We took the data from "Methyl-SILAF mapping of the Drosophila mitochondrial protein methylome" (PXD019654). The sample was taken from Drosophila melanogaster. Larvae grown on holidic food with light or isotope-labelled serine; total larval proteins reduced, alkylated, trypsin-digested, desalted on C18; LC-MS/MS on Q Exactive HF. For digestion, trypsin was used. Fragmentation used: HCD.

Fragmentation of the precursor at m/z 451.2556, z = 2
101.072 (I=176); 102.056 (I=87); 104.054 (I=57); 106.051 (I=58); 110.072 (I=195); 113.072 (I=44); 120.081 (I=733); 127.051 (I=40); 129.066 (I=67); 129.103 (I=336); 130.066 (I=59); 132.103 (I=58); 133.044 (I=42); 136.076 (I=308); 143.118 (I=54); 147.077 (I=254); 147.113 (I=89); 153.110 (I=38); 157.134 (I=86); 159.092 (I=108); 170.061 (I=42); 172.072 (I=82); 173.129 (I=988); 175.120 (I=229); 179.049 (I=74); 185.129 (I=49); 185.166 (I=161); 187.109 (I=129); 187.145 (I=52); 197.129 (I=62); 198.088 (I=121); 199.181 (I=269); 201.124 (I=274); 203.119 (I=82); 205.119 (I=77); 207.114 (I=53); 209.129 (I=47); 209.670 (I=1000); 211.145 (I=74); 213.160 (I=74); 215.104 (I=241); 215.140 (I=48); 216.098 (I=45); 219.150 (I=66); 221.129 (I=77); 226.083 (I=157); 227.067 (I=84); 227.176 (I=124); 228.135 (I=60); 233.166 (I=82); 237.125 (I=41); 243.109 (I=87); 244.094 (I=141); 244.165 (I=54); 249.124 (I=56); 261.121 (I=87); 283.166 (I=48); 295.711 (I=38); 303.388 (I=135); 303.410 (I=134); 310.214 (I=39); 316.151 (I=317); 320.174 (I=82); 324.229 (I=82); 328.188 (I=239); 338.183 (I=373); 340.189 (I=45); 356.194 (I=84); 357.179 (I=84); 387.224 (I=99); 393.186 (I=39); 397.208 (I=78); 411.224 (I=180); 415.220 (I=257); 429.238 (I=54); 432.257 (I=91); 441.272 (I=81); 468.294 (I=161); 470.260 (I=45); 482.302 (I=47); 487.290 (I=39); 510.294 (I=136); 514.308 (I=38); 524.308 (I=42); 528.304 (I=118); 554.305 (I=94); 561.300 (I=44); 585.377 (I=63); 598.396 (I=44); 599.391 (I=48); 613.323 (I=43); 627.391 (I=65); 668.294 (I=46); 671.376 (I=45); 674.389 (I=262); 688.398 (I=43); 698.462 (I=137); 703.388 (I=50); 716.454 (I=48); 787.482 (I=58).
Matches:
  TVDVLINGA: 0.99
Calculated monoisotopic mass: 900.4916 Da; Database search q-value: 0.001; Cleavage: one end was not made by the enzyme
Labelled peaks:
173.129 a2
316.151 b3
201.124 b2
415.220 b4
147.077 y2
328.188 int(DVL)
244.094 y3-NH3
510.294 b5-H2O
528.304 b5
387.224 a4
261.121 y3
243.109 y3-H2O
356.194 y4-H2O
357.179 y4-NH3
441.272 int(DVLI)
397.208 b4-H2O
129.066 y2-H2O
470.260 y5-NH3
487.290 y5